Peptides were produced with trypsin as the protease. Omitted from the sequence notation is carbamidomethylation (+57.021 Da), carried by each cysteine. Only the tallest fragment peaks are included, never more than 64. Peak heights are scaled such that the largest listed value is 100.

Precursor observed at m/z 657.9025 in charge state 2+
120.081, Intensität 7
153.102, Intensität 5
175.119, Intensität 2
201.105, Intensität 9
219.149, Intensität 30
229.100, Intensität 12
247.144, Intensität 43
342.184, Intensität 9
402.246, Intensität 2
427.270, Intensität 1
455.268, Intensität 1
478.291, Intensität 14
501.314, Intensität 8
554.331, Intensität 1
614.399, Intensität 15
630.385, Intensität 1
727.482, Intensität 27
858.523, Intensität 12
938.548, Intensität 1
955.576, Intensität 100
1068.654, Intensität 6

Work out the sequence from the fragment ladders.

The precursor at m/z 657.9025, charge 2+, has a neutral mass of 1313.790 Da.

In the y series, reading runs from the C-terminus and begins at water plus a proton (19.018):
y1 175.119: +156.101 = R
y3 402.246: +227.127 = possibly A + R, or L/I + N, or Q + V (order not shown)
y4 501.314: +99.068 = V
y5 614.399: +113.085 = L/I
y6 727.482: +113.083 = L/I
y7 858.523: +131.041 = M
y8 955.576: +97.053 = P
y9 1068.654: +113.078 = L/I
What is left from the last y ion to MH+: 246.14 = possibly F + V (order not shown)

So far the sequence reads (246.14 Da)LPMLLV(227.127 Da)R, with masses in place of the unread parts. Read L as L or I.

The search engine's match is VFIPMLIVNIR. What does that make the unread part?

- VF: calculated 246.137, observed 246.14
- NI: calculated 227.127, observed 227.127
The peptide's calculated mass is 1313.789 Da.

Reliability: 0.99
Assigned peaks:
immonium F: 120.081
y_1: 175.119
internal PM-CO: 201.105
a_2: 219.149
internal PM: 229.100
b_2: 247.144
internal IPM: 342.184
y_3: 402.246
internal IPML: 455.268
y_8++: 478.291
y_4: 501.314
y_5: 614.399
y_6: 727.482
y_7: 858.523
y_8-NH3: 938.548
y_8: 955.576
y_9: 1068.654